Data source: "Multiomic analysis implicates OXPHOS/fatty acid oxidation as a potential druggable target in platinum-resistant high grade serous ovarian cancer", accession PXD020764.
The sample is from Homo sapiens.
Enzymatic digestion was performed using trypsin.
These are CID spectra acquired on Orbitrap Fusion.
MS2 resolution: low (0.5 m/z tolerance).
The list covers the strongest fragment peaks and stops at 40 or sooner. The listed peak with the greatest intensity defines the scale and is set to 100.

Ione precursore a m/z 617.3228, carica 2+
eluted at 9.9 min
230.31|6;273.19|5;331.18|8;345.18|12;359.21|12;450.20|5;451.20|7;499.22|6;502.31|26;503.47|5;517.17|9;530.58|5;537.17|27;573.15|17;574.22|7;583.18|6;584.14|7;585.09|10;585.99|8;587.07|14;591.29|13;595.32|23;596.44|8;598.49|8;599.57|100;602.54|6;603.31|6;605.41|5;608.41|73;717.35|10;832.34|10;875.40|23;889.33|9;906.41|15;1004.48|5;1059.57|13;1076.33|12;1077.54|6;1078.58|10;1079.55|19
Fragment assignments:
331.18,a1
345.18,y2
359.21,b1
517.17,b3
574.22,b4
608.41,prec-H2O++
717.35,y7
832.34,b7
875.40,y9
889.33,b8
1059.57,b9
Leading candidate: (+229.16)-EGTGGSNGK(+42.01)R (0.99)
Modifications: a TMT 6/10/11-plex tag on the N-terminus and acetylation on K9 | Molecular formula: C46[13C]4H85N16[15N]O19 | Theoretical neutral mass: 1232.6312 Da | Error: -0.1 ppm | Matched intensity: 32% | Protein: ATP-dependent RNA helicase DDX42 (DDX42, Q86XP3) | Position in protein: 798-807 | Protein's organism: Homo sapiens | Order taken from the database: G2-T3, G5-N7